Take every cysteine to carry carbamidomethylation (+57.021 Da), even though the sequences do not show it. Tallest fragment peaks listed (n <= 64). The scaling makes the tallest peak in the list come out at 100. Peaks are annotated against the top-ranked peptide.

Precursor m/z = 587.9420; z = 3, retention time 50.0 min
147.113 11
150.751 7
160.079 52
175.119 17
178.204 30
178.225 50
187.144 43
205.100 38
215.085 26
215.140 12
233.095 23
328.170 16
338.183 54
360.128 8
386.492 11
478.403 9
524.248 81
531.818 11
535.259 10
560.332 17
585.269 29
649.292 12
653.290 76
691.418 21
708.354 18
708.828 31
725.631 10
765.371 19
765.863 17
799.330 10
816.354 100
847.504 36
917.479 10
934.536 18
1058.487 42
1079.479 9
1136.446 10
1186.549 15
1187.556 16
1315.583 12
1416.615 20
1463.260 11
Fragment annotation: [(175.119, "y_1 +R"), (338.183, "y_2 +Y"), (524.248, "y_4 +GE"), (653.290, "y_5 +E"), (816.354, "y_6 +Y"), (1058.487, "y_7 +K[GG]"), (1186.549, "y_8 +Q"), (1315.583, "y_9 +E"), (708.828, "y_10++ +T"), (765.371, "y_11++ +I"), (233.095, "b_2 +MT"), (799.330, "y_6-NH3"), (585.269, "y_8-NH3++"), (649.292, "y_9-H2O++"), (215.085, "b_2-H2O"), (328.170, "b_3-H2O"), (205.100, "a_2"), (187.144, "TI-CO internal"), (215.140, "TI internal"), (1187.556, "y_8 isotope")]
What it could be:
1. MTITEQK[GG]YEGEYR 99%
Molecular formula: C75H116N20O27S
Explained intensity: 63%
Cleavages seen: 10 of 12
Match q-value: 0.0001
Taxon: Homo sapiens
Neutral mass: 1760.804 Da
Order taken from the database: M1-T2, G10-E11

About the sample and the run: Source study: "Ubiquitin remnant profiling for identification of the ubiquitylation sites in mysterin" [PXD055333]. This sample is of Homo sapiens origin. Sample conditions: strain: HEK293T; material: cells; genotype: mysterin RING finger and RZ finger mutant (H4014N/H4509A) overexpression; extract: K-ε-GG ubiquitin remnant peptide enrichment. The digest was prepared with trypsin. Tandem mass spectra were obtained on Orbitrap Fusion Lumos by means of HCD fragmentation.